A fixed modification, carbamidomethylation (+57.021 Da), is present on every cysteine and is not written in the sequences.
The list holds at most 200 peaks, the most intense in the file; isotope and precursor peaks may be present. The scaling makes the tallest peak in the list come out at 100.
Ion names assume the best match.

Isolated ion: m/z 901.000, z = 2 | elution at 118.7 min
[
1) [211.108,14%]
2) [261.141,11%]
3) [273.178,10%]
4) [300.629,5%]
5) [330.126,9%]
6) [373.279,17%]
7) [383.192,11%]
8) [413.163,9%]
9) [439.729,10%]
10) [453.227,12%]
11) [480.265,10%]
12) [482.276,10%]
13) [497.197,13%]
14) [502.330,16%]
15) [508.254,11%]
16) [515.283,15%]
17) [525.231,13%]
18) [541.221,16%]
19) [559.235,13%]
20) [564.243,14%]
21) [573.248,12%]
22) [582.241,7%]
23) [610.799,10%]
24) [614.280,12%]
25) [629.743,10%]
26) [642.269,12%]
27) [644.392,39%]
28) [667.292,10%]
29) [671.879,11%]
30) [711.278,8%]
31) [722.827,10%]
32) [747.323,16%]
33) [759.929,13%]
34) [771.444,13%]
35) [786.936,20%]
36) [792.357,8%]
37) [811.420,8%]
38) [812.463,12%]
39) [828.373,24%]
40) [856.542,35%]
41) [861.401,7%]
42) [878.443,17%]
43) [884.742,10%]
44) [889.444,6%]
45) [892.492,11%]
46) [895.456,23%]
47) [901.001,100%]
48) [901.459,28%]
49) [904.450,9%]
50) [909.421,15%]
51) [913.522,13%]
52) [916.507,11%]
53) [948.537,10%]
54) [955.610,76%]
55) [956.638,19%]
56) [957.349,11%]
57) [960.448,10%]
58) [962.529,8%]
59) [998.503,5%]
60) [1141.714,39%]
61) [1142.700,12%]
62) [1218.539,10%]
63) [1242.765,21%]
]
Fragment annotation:
- 373.28: y3
- 502.33: y4
- 644.39: y6
- 856.54: y8
- 955.61: y9
- 1141.71: y11
- 1242.77: y12
- 786.94: y16²⁺
- 559.24: b6
- 747.32: b8
- 211.11: b2-H2O
- 541.22: b6-H2O
- 642.27: b7-H2O
- 828.37: b9-H2O
- 892.49: parent-NH3²⁺
- 901.00: parent²⁺
Peptide call: EVGDGTTSVVIVAAELLK
Match confidence: confident
Modified residues: none
Monoisotopic mass: 1799.9880 Da
Intensity explained: 47%
Cleavages seen: 9 of 17
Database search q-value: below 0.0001
Residues whose order the peaks leave open: E1-V2, G3-T6, I11-V12, L16-K18

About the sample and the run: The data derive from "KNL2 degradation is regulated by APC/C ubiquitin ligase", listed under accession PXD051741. Sample source (organism): Arabidopsis thaliana. Protease used: trypsin. Data were collected on maXis.